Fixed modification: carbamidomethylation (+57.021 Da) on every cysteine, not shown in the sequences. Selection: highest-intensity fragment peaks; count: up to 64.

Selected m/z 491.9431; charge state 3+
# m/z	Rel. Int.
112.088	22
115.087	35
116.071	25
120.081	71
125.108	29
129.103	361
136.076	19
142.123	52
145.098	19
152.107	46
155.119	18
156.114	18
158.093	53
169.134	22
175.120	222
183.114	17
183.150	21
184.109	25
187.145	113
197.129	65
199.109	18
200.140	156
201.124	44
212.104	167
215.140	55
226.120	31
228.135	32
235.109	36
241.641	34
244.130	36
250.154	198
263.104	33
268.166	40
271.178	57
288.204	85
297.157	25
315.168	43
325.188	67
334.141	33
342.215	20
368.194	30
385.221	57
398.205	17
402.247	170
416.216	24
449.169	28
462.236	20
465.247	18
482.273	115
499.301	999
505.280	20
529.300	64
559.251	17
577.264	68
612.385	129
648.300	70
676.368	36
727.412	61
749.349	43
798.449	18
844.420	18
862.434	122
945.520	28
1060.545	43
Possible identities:
#1 LTAKDFADIPNLR, probability 99%
Formula: C66H108N18O20; Calculated monoisotopic mass: 1472.7987 Da; Precursor error: +5.9 ppm; Intensity explained: 76%; Bonds covered: 10 of 12; Source protein: Mimecan (OGN, P20774); Position in protein: 134-146; Stretches of unproven order: L1-T2, A3-K4
Assigned peaks: 112.088 is imm(R-NH3), 120.081 is imm(F), 158.093 is y1-NH3+, 175.120 is y1+, 184.109 is internal PN-CO, 187.145 is a2+, 197.129 is b2-H2O+, 200.140 is internal AK, 212.104 is internal PN, 215.140 is b2+, 228.135 is internal NL, 235.109 is internal DF-CO, 241.641 is y4-NH3++, 244.130 is internal KD, 250.154 is y4++, 263.104 is internal DF, 268.166 is b3-H2O+, 271.178 is y2-NH3+, 288.204 is y2+, 315.168 is internal AKD, 325.188 is internal IPN, 334.141 is internal DFA, 385.221 is y3-NH3+, 402.247 is y3+, 416.216 is internal TAKD, 449.169 is internal DFAD, 462.236 is internal AKDF, 482.273 is y4-NH3+, 499.301 is y4+, 529.300 is b5+, 612.385 is y5+, 676.368 is b6+, 727.412 is y6+, 798.449 is y7+, 844.420 is b8-H2O+, 862.434 is b8+, 945.520 is y8+, 1060.545 is y9+

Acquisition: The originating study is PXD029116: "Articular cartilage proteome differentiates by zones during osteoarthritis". The analysed material came from Homo sapiens. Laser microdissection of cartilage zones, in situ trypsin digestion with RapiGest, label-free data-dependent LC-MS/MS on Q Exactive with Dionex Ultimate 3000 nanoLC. Sample details: material: articular cartilage; extract: superficial zone. The proteins underwent trypsin digestion. Data acquired on Q Exactive.